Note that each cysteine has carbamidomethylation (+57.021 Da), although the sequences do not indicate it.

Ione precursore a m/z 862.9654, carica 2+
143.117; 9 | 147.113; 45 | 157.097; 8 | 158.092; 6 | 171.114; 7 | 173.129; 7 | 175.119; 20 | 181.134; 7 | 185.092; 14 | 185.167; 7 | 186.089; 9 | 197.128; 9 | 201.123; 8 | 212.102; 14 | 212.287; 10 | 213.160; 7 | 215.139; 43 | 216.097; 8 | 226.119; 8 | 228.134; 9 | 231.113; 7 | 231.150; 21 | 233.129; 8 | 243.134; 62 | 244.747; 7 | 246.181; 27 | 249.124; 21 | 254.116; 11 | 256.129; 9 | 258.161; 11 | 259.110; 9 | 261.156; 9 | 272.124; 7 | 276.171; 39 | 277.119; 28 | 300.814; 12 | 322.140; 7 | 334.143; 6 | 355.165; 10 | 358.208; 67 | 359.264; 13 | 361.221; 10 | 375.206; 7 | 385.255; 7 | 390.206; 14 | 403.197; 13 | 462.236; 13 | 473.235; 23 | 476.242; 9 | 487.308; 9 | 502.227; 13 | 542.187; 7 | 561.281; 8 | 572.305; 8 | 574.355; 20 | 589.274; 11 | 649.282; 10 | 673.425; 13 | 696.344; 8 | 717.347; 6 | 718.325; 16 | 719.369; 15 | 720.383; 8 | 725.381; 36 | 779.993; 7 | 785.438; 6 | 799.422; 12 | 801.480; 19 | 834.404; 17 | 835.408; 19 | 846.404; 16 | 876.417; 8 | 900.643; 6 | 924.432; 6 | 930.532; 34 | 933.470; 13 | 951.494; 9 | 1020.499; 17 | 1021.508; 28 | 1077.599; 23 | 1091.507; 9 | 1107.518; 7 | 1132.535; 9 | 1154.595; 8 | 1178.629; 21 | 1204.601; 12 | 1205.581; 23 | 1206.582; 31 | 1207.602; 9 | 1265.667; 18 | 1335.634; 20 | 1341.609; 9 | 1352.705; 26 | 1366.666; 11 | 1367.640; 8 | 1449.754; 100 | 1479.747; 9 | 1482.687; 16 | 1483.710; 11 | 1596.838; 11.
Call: KFPSSTFEQVSQLVK, confident, 99%
Mods: none | Backbone bonds with an ion: 13 of 14 | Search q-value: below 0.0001 | Protein match: Vitamin D-binding protein (Gc, P04276) | Protein positions: 51-65 | Observed mass: 1723.916 Da | Residues whose order the peaks leave open: S11-Q12
Identified fragments: 147.11 y1 | 246.18 y2 | 258.16 b2-H2O | 272.12 internal PSS | 276.17 b2 | 359.26 y3 | 574.36 y5 | 649.28 internal PSSTFE | 673.43 y6 | 725.38 y13 2+ | 801.48 y7 | 924.43 b8 | 930.53 y8 | 1077.60 y9 | 1178.63 y10 | 1265.67 y11 | 1352.71 y12 | 1366.67 b12 | 1449.75 y13 | 1479.75 b13 | 1596.84 y14
Looks chimeric with: IEFEGQSVDFVDPNK/2 at m/z 862.42, with 243.13 b2 | 261.16 y2 | 358.21 y3 | 473.24 y4 | 572.31 y5 | 719.37 y6 | 834.40 y7 | 933.47 y8 | 1020.50 y9 | 1205.58 y11

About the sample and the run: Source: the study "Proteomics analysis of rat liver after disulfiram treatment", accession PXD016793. Taxon: Rattus norvegicus. Sample details: strain: Sprague-Dawley; material: liver; treatment: disulfiram; dose: 100 mg/kg body weight; medium: standard diet; time: 12 weeks. Proteolysis was carried out with trypsin. MS2 spectra: HCD, acquired on Q Exactive.